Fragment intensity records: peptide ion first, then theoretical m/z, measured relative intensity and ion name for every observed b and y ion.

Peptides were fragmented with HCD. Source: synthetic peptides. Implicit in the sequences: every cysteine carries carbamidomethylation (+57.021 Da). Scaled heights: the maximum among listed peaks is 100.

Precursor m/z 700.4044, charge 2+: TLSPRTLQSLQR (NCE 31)
215.139 100 b2+
302.171 18 b3+
303.178 10 y2+
492.777 16 b9++
503.294 43 y4+
549.823 74 y9++
555.325 32 b5+
593.339 52 y10++
631.352 17 y5+
649.881 31 y11++
656.373 16 b6+
744.436 46 y6+
845.484 93 y7+
897.515 41 b8+
984.547 53 b9+
1097.631 53 b10+
1098.638 14 y9+
1225.690 82 b11+

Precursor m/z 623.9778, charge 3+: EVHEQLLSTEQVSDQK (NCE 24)
147.113 7 y1+
229.118 1 b2+
275.171 20 y2+
312.143 1 b5++
352.682 5 y6++
366.177 4 b3+
368.685 14 b6++
390.198 17 y3+
417.204 6 y7++
425.227 18 b7++
467.727 9 y8++
468.743 8 b8++
477.230 78 y4+
495.220 2 b4+
511.243 13 y9++
519.267 2 b9++
567.786 2 y10++
576.299 60 y5+
583.788 9 b10++
623.278 21 b5+
624.328 100 y11++
647.817 12 b11++
697.352 10 b12++
704.357 61 y6+
736.362 90 b6+
740.868 1 b13++
798.381 4 b14++
833.400 32 y7+
849.446 52 b7+
934.448 24 y8+
936.479 22 b8+
1021.480 57 y9+
1037.526 5 b9+
1166.569 5 b10+
1294.627 5 b11+

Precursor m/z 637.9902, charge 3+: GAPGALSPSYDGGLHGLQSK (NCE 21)
129.066 2 b2+
147.113 2 y1+
226.119 4 b3+
234.145 1 y2+
283.140 10 b4+
335.188 1 y6++
354.177 42 b5+
362.203 1 y3+
448.751 9 y9++
467.261 39 b6+
532.309 3 y5+
554.293 15 b7+
587.796 1 y11++
631.312 4 y12++
669.368 2 y6+
679.839 72 y13++
690.831 1 b15++
723.355 100 y14++
779.897 75 y15++
815.415 15 y16++
843.926 16 y17++
892.452 5 y18++
896.495 2 y9+
1011.522 1 y10+
1016.468 2 b11+

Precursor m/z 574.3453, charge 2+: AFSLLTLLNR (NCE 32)
175.119 7 y1+
219.113 35 b2+
289.162 9 y2+
306.145 29 b3+
365.235 1 y6++
402.246 20 y3+
419.229 6 b4+
515.330 25 y4+
532.313 2 b5+
616.378 100 y5+
633.361 1 b6+
729.462 81 y6+
746.445 1 b7+
842.546 23 y7+
929.578 69 y8+
1076.646 1 y9+

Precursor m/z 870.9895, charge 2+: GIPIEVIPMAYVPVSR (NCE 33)
171.113 1 b2+
175.119 2 y1+
262.151 1 y2+
268.166 5 b3+
361.219 1 y3+
381.250 1 b4+
458.272 9 y4+
510.292 6 b5+
557.341 2 y5+
566.813 1 y10++
609.361 15 b6+
720.404 4 y6+
722.445 3 b7+
785.937 1 y14++
791.441 3 y7+
922.482 2 y8+
1019.534 100 y9+
1132.618 17 y10+
1231.687 9 y11+
1360.729 8 y12+
1473.813 1 y13+
1570.866 1 y14+

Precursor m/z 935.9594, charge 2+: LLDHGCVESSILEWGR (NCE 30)
175.119 8 y1+
227.175 5 b2+
232.140 17 y2+
342.202 5 b3+
418.220 37 y3+
479.261 31 b4+
536.283 24 b5+
547.262 21 y4+
660.346 16 y5+
696.313 22 b6+
765.362 100 y13++
795.382 24 b7+
822.875 73 y14++
860.462 22 y7+
879.417 17 y15++
924.424 18 b8+
947.495 36 y8+
1076.537 48 y9+
1175.605 35 y10+
1211.573 9 b11+
1324.657 7 b12+
1335.636 33 y11+
1392.658 85 y12+
1453.699 9 b13+

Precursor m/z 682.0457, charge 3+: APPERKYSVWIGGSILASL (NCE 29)
132.102 47 y1+
169.097 17 b2+
219.134 100 y2+
290.171 10 y3+
607.819 8 b10++
664.362 19 b11++
692.872 8 b12++
721.383 13 b13++
764.899 60 b14++
821.441 85 b15++
842.452 16 b7+
877.983 60 b16++
913.502 34 b17++
957.018 9 b18++
1028.552 6 b9+
1214.632 6 b10+

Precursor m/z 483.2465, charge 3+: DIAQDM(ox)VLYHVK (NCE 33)
147.113 74 y1+
229.118 100 b2+
246.181 33 y2+
300.155 25 b3+
383.240 65 y3+
453.249 7 y7++
510.763 13 y8++
546.303 83 y4+
574.792 15 y9++
610.311 41 y10++
659.388 83 y5+
758.456 47 y6+
905.491 20 y7+
1020.518 63 y8+

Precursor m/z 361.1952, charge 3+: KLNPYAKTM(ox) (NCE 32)
166.053 52 y1+
242.186 9 b2+
267.101 100 y2+
356.229 77 b3+
395.196 42 y3+
453.282 30 b4+
466.233 98 y4+
629.296 10 y5+

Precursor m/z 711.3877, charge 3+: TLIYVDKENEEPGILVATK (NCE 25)
147.113 2 y1+
215.139 100 b2+
248.160 5 y2+
319.198 10 y3+
328.223 29 b3+
399.758 49 y8++
418.266 5 y4+
464.279 1 y9++
491.286 5 b4+
531.350 9 y5+
538.785 1 b9++
590.355 3 b5+
603.306 3 b10++
644.434 2 y6+
667.827 3 b11++
701.456 6 y7+
705.382 3 b6+
714.391 4 y13++
744.864 1 b13++
771.904 12 y14++
798.508 52 y8+
801.406 1 b14++
821.438 24 y15++
902.970 58 y16++
927.551 6 y9+
959.512 53 y17++
962.519 1 b8+
1016.054 1 y18++
1056.594 2 y10+
1076.562 1 b9+
1170.636 2 y11+
1205.605 3 b10+
1299.679 2 y12+
1334.647 5 b11+
1542.801 1 y14+

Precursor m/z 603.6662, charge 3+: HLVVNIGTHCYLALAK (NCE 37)
147.113 56 y1+
218.150 42 y2+
251.150 100 b2+
331.234 11 y3+
350.219 27 b3+
402.271 12 y4+
449.287 7 b4+
486.275 7 b9++
488.258 7 y8++
563.330 29 b5+
566.290 41 b10++
623.834 5 y11++
647.822 37 b11++
676.414 4 b6+
678.419 4 y6+
680.856 5 y12++
704.364 28 b12++
730.390 7 y13++
834.483 11 b8+
838.449 17 y7+
975.508 6 y8+
1133.577 18 y10+

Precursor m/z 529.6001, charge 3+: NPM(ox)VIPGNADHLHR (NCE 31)
175.119 17 y1+
212.103 7 b2+
281.664 8 y4++
312.178 5 y2+
359.138 5 b3+
374.696 2 y6++
425.262 5 y3+
431.718 3 y7++
458.207 4 b4+
460.228 5 y8++
508.755 100 y9++
562.321 8 y4+
565.297 19 y10++
571.291 5 b5+
614.831 10 y11++
677.348 7 y5+
688.349 5 y12++
748.385 3 y6+
1016.502 12 y9+